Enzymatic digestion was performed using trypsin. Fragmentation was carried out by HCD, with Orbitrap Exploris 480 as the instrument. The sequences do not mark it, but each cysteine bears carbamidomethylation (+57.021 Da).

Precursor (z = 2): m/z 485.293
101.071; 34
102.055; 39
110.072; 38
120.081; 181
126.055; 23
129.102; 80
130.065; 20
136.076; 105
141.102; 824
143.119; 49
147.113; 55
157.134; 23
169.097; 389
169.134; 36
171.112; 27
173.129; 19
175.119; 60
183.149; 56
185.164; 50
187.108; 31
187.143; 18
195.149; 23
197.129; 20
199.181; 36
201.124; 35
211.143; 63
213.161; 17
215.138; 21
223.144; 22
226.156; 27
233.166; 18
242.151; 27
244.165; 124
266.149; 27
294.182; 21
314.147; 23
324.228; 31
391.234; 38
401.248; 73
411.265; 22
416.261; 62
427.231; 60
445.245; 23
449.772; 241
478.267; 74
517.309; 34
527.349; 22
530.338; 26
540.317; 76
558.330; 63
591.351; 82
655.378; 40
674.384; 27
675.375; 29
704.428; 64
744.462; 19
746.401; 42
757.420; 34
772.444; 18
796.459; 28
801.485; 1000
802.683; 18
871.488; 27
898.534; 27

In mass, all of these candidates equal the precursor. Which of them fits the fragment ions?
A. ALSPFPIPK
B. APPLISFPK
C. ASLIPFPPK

Pick B, APPLISFPK.

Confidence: 0.99
Peak labels: 801.485 (y7) | 141.102 (a2) | 169.097 (b2) | 449.772 (y8(2+)) | 120.081 (Imm-F) | 244.165 (y2) | 591.351 (y5) | 129.102 (y1-H2O) | 478.267 (y4) | 401.248 (y7(2+)) | 704.428 (y6) | 558.330 (int PLISF) | 211.143 (int PL) | 183.149 (int PL-CO) | 147.113 (y1) | 655.378 (int PPLISF) | 391.234 (y3) | 201.124 (int IS) | 324.228 (int PLI) | 226.156 (y2-H2O) | 266.149 (b3) | 898.534 (y8) | 445.245 (int ISFP) | 173.129 (int IS-CO)